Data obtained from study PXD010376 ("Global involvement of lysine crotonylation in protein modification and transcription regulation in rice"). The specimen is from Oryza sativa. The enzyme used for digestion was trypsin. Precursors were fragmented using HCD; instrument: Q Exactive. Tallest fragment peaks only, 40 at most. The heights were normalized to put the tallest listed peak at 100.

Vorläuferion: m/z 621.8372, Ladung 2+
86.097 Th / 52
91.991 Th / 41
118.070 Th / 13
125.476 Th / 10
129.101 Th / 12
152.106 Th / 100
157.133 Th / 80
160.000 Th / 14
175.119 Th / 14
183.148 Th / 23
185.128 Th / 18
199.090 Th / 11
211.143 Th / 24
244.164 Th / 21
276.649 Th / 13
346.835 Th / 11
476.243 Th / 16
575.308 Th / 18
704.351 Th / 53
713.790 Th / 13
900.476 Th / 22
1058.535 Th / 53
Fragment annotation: y1 +R (175.119) | y4 +EAT (476.243) | y5 +V (575.308) | y6 +E (704.351) | y7 +K(cr) (900.476) | y9 +GT (1058.535) | b2 +AL (185.128) | a2 (157.133) | imm. L/I (86.097)
Leading candidate: ALGTK(cr)EVEATR
Chance of being right: 90%
Close rivals: none close
Formula: C53H91N15O19
Precursor error: -1.4 ppm
Bond coverage: 6 of 10
Precursor neutral mass: 1241.660 Da
Residues the ladder does not order: A1-L2, G3-T4, E8-T10